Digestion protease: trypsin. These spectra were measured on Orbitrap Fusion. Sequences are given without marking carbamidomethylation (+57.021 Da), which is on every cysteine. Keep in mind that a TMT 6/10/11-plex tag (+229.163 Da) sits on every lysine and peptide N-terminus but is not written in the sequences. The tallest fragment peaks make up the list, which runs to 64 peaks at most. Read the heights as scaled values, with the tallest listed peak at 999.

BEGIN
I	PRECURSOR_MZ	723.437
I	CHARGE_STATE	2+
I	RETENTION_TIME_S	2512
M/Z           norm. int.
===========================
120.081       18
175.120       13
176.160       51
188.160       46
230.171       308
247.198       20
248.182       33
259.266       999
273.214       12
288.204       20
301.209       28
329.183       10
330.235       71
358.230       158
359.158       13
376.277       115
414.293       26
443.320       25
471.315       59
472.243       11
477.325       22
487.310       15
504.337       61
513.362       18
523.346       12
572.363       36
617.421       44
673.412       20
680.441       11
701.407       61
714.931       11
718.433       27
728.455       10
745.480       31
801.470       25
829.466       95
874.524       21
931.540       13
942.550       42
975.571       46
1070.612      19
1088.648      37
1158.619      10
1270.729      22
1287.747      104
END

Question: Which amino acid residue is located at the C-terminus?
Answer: K, that is, lysine.

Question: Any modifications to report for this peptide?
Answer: Negative.

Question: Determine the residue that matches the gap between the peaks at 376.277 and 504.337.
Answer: The gap equals 128.060 and corresponds to glutamine (Q), which has a residue mass of 128.059.

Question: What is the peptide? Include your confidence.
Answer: QITEQLQK
Assignment confidence: 99%

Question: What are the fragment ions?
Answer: 230.171 [intact tag], 330.235 [a1], 358.230 [b1], 359.158 [int TEQ], 376.277 [y1], 443.320 [a2], 471.315 [b2], 472.243 [int ITEQ], 487.310 [y2-NH3], 504.337 [y2], 572.363 [b3], 617.421 [y3], 673.412 [a4], 701.407 [b4], 714.931 [prec-NH3++], 728.455 [y4-NH3], 745.480 [y4], 801.470 [a5], 829.466 [b5], 874.524 [y5], 942.550 [b6], 975.571 [y6], 1070.612 [b7], 1088.648 [y7]

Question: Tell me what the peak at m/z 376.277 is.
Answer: The ion observed at m/z 376.277 is y1. It represents the last residue (K), charge 1+.

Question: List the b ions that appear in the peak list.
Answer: b1, b2, b3, b4, b5, b6 and b7.

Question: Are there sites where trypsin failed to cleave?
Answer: No missed sites.